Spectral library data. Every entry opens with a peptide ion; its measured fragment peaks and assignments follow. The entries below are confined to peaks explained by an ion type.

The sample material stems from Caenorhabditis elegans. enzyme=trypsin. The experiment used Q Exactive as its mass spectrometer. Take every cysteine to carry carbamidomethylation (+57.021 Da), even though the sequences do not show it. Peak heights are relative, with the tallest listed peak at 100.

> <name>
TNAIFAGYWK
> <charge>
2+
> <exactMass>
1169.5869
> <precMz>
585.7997
86.097  100 <imm. L/I> | 120.081  33 <imm. F> | 136.076  40 <imm. Y> | 216.098  64 <b2> | 287.135  43 <b3> | 333.192  20 <y2> | 439.197  2 <FAGY internal> | 553.273  12 <y4> |
624.316  11 <y5> | 771.382  35 <y6> | 884.467  11 <y7> | 955.500  11 <y8>
$$$$
Assignment confidence: 99%

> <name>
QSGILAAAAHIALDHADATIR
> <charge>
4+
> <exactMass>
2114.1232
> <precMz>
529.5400
175.119  32 <y1> | 216.097  14 <b2> | 258.144  10 <SGI internal> | 284.196  36 <GIL internal> | 298.212  68 <ILA internal> | 322.188  16 <AHI internal> | 369.177  45 <b4-NH3> | 392.208  51 <y7 2+> |
460.287  55 <y4> | 515.941  75 <y15 3+> | 525.035  100 <prec-H2O 4+> | 539.624  66 <y16 3+> | 575.311  58 <y5> | 598.325  57 <y11 2+> | 646.348  94 <y6> | 657.863  34 <b14-H2O 2+> |
666.854  47 <y12 2+> | 702.373  41 <y13 2+> | 702.874  45 <y13 2+ isotope> | 737.888  37 <y14 2+> | 738.392  39 <y14 2+ isotope> | 765.426  33 <b9-H2O> | 773.408  49 <y15 2+> | 783.405  18 <y7> |
808.932  38 <y16 2+> | 898.430  14 <y8> | 1082.556  59 <y10> | 1195.628  14 <y11>
$$$$
Assignment confidence: 99%

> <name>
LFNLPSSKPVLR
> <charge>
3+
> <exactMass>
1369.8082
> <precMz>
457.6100
120.081  100 <imm. F> | 175.120  24 <y1> | 200.139  26 <NL-CO internal> | 228.133  15 <NL internal> | 233.165  29 <a2> | 262.118  14 <FN internal> | 375.208  4 <b3> | 393.745  4 <y7 2+> |
442.271  42 <y8 2+> | 484.323  17 <y4> | 498.812  5 <y9 2+> | 555.841  4 <y10 2+> | 699.444  5 <y6> | 786.484  7 <y7> | 883.534  33 <y8>
$$$$
Assignment confidence: 99%